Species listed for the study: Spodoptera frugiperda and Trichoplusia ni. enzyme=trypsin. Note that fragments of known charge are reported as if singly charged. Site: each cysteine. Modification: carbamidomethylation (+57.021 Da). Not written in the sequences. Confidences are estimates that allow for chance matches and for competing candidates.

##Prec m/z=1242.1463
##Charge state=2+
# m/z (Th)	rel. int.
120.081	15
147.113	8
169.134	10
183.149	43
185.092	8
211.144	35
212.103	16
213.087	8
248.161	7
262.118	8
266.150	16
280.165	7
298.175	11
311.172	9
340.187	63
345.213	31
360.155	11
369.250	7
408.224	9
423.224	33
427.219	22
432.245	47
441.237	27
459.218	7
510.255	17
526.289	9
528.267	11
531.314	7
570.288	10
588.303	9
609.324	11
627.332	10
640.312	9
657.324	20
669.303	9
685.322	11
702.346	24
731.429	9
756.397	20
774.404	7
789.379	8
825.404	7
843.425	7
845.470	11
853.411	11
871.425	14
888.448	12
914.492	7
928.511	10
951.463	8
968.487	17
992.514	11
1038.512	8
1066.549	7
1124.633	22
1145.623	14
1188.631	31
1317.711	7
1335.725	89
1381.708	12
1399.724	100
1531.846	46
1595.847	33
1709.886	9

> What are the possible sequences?
VSPIETFNPVPNPVM[Oxidation]NSLVSPTK
Reliability: 0.99

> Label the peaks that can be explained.
120.081 F immonium | 147.113 y1 | 248.161 y2 | 266.150 b3-H2O | 280.165 int SPI-H2O | 298.175 int SPI | 311.172 int NPV | 340.187 int PIE | 345.213 y3 | 408.224 int NPVP | 427.219 int SPIE | 432.245 y4 | 441.237 int PIET | 526.289 b5 | 531.314 y5 | 588.303 int PIETF | 609.324 b6-H2O | 627.332 b6 | 669.303 int PNPVM[Oxidation]N | 702.346 int PIETFN | 731.429 y7 | 756.397 b7-H2O | 774.404 b7 | 845.470 y8 | 871.425 b8-NH3 | 888.448 b8 | 928.511 y9-CH4SO | 992.514 y9 | 1066.549 b10-H2O | 1124.633 y11-CH4SO | 1188.631 y11 | 1335.725 y13-CH4SO | 1381.708 y13-H2O | 1399.724 y13 | 1531.846 y15-CH4SO | 1595.847 y15 | 1709.886 y16

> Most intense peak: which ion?
The m/z 1399.724 peak is y13, meaning the last 13 residues (PNPVMNSLVSPTK), charge 1+.

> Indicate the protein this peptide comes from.
protein O-GlcNAcase (LOC118270400, A0A9R0D6G3, Spodoptera frugiperda), residues 429 to 451 (other genes whose proteins hold it: 2).

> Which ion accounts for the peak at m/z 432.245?
The annotation at m/z 432.245 is y4, which stands for the last 4 residues (SPTK), charge 1+.

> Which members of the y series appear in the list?
y1, y2, y3, y4, y5, y7, y8, y9, y11, y13, y15 and y16.